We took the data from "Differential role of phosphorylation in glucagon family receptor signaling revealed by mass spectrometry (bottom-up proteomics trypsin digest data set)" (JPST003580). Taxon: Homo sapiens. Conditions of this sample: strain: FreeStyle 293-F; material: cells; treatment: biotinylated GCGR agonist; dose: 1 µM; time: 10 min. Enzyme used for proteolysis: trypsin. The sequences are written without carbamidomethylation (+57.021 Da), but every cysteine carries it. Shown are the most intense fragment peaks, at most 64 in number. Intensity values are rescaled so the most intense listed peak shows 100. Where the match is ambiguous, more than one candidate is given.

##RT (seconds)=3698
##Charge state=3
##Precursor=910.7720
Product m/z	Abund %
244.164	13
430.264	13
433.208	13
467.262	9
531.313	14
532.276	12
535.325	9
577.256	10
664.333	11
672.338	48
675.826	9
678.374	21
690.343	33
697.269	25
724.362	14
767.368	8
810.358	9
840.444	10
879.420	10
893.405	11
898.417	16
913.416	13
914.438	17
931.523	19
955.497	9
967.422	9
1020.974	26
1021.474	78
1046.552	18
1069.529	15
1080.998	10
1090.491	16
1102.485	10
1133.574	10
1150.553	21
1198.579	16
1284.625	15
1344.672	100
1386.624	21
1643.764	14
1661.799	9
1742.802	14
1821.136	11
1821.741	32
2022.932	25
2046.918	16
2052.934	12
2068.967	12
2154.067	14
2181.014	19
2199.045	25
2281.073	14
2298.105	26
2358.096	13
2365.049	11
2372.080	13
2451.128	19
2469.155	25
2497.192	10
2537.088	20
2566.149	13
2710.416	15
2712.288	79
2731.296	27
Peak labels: [(1344.672, "y12"), (672.338, "b6-H2O"), (690.343, "b6"), (1020.974, "y19²⁺"), (2022.932, "y19-H2O"), (1386.624, "b13"), (931.523, "y8"), (1046.552, "y9"), (2154.067, "y20"), (1742.802, "y16"), (2566.149, "b24-H2O"), (664.333, "y12-NH3²⁺"), (577.256, "b5"), (1133.574, "y10"), (535.325, "y4")]
Sequences that fit:
1. GVYQELPNSDPADPNSDPADLIFQK: 0.90
Formula: C120H180N30O43 | Error: +4.4 ppm | Intensity explained: 30% | Bonds covered: 8 of 24 | Source protein: Schlafen family member 11 (SLFN11, Q7Z7L1) | Species: Homo sapiens | Residues the ladder does not order: G1-E5, P7-S9, D10-D13, P14-N15, P18-L21, I22-K25